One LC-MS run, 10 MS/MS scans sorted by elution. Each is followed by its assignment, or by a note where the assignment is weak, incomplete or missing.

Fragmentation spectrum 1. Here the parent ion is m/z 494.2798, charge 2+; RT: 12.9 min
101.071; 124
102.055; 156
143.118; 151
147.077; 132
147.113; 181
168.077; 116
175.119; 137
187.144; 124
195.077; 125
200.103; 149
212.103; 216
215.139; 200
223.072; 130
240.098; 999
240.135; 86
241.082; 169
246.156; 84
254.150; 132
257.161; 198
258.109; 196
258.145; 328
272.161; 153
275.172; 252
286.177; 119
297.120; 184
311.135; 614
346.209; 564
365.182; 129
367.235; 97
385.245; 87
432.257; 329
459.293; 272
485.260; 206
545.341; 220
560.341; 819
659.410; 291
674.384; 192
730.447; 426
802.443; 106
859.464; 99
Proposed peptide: not identified

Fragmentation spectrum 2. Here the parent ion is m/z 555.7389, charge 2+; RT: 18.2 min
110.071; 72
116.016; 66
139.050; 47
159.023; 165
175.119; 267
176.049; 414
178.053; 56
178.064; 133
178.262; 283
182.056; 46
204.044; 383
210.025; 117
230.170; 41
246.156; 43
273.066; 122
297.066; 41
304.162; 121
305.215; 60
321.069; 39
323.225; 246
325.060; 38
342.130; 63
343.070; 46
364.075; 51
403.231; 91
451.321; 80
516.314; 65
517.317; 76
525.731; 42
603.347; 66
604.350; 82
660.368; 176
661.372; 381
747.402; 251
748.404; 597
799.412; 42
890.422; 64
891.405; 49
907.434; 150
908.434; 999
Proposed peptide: no peptide assigned

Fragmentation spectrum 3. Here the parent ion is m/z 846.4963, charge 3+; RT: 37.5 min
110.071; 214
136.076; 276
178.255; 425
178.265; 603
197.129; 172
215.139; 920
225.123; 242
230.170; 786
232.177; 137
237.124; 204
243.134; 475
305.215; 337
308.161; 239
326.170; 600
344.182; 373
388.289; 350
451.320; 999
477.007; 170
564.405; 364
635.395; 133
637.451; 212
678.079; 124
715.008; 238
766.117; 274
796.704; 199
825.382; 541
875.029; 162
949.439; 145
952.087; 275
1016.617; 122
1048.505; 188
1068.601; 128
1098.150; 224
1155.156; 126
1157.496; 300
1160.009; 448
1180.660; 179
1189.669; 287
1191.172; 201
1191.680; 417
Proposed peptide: no peptide assigned

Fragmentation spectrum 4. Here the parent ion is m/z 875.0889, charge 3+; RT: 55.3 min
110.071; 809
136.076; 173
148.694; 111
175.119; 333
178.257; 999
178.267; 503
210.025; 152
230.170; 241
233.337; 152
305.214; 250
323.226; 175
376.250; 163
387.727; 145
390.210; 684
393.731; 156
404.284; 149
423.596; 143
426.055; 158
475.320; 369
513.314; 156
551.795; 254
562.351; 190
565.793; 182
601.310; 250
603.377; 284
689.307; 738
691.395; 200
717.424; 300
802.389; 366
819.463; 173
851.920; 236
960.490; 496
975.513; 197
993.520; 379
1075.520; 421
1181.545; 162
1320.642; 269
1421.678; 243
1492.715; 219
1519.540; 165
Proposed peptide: unknown
Some peaks fit a peptide that may have been co-isolated: [TMTpro]-VASEQSSHATC[Carbamidomethyl]TVGVWIDAGSR/3 at m/z 874.77, with y1 175.12, y4 390.21, b2 475.32, b3 562.35, b4 691.40, y9 960.49, b7 993.52, y12 1320.64, y13 1421.68, y14 1492.72

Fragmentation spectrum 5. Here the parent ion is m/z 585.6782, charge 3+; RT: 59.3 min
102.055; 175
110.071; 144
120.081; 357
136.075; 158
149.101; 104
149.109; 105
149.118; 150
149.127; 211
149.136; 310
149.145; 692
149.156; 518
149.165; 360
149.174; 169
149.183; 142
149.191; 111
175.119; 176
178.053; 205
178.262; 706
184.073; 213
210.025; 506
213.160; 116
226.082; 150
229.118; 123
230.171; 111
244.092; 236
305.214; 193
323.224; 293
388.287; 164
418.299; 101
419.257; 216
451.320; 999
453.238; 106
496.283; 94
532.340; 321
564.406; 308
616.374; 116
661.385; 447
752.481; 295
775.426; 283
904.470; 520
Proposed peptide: [TMTpro]-NIENEVSTLK[TMTpro] (prob. 0.98)
Protein's organism: Mus musculus
Identified fragments:
- 451.32: y1
- 904.47: b5
- 661.39: b3
- 532.34: b2
- 564.41: y2
- 752.48: y4
- 775.43: b4
- 419.26: b1
- 305.21: cleaved tag
- 102.06: immonium E

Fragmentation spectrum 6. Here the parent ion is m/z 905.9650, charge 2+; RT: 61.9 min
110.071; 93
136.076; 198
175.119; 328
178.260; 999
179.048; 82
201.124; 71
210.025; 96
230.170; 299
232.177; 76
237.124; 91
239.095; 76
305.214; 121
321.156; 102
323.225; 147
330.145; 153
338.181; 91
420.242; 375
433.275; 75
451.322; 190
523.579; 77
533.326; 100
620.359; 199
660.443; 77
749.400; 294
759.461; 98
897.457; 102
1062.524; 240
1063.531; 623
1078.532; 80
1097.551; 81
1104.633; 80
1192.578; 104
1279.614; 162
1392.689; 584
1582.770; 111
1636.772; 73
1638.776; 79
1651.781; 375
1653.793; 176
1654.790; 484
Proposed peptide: [TMTpro]-DLSEPYSIYTYR (prob. 0.90)
Protein's organism: Mus musculus
Identified fragments:
- 420.24: b1
- 175.12: y1
- 749.40: b4
- 1062.52: y8
- 620.36: b3
- 136.08: immonium Y
- 305.21: cleaved tag
- 897.46: parent-NH3++
- 321.16: y2-NH3
- 533.33: b2
- 338.18: y2
- 1078.53: b7-H2O

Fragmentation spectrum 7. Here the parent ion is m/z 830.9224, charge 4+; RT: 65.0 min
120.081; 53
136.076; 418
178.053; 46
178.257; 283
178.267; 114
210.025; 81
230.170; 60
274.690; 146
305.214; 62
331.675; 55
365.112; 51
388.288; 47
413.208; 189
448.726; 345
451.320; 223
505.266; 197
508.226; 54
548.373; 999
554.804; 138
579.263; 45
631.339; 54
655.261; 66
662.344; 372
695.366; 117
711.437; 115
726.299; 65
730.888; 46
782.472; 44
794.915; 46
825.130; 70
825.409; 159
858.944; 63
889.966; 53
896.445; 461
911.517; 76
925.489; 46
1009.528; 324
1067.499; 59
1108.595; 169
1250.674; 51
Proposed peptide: unknown

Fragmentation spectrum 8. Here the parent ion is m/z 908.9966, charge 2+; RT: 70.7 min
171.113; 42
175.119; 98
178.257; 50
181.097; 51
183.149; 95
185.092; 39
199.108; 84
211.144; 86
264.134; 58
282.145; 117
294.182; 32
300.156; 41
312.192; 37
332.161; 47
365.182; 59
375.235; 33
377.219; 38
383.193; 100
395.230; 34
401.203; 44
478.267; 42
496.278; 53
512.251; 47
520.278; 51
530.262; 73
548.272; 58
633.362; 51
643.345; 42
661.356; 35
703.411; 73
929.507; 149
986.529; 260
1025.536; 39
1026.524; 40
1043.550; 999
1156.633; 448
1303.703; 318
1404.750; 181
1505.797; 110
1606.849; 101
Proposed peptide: [TMTpro]-M[Oxidation]VQLHTFHQSLR (prob. 0.60)
Identified fragments:
- 929.51: b5
- 175.12: y1
- 1025.54: y8
- 661.36: b3-H2O
- 375.24: y3

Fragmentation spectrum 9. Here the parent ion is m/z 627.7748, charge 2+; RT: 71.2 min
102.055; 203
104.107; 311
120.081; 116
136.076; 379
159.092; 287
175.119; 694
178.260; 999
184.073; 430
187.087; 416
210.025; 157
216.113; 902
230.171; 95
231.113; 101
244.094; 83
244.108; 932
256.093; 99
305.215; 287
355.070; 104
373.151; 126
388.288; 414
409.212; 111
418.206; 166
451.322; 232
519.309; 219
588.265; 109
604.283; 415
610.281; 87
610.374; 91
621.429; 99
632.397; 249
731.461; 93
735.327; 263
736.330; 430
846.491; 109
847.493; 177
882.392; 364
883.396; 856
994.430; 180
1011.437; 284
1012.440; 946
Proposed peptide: no reliable match

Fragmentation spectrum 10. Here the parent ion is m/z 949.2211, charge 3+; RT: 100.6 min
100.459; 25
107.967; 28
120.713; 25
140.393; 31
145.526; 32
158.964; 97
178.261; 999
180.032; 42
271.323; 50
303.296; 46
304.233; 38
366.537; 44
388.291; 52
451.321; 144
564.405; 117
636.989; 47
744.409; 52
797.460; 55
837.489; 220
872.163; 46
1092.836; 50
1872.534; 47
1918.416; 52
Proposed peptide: no peptide assigned

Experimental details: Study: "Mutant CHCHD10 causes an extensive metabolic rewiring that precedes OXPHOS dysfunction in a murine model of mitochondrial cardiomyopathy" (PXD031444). In terms of species, the sample is from Mus musculus. Experimental condition: material: heart. Protease: trypsin. Which instrument and fragmentation? Orbitrap Fusion Lumos and HCD.